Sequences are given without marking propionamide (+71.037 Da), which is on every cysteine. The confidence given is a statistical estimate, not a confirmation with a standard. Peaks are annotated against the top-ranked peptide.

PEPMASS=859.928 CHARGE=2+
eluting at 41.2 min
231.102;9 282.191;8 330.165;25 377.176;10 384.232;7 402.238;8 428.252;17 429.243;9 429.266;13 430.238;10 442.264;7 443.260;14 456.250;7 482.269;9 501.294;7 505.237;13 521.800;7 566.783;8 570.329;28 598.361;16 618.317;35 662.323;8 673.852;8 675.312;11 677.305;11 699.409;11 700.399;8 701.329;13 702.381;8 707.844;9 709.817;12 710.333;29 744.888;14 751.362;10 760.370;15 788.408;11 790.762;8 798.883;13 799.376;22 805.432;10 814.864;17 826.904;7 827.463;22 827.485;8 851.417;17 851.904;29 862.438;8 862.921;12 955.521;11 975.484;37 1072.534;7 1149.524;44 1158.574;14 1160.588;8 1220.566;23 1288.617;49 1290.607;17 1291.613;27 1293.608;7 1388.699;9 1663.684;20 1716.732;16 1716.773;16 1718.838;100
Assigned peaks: 377.18: y3 +DSR | 505.24: y4 +Q | 618.32: y5 +L | 975.48: y9 | 1149.52: y10 +C | 1220.57: y11 +A | 1291.61: y12 +A | 710.33: y13++ +Q | 428.25: b4 | 570.33: b6 +AA | 701.33: y13-H2O++ | 751.36: y14-NH3++ | 482.27: b5-NH3 | 851.42: prec-NH3++ | 1718.84: prec
Interpretation: VTVQAACGNSVLQDSR
Match confidence: 0.99
Modified residues: only the fixed ones
Chemical formula: C69H119N23O26S
Share of listed intensity explained: 40%
Bonds covered: 8 of 15
From protein: VPS10 domain-containing receptor SorCS2 (SORCS2, Q96PQ0)

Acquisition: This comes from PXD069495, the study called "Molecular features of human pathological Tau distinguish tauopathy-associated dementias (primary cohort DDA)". Species sampled: Homo sapiens. Experimental condition: material: cerebral cortex; clinical group: Alzheimer disease; extract: sarkosyl-insoluble fraction. The enzyme used for digestion was trypsin. Measurements were performed with timsTOF Pro as the instrument.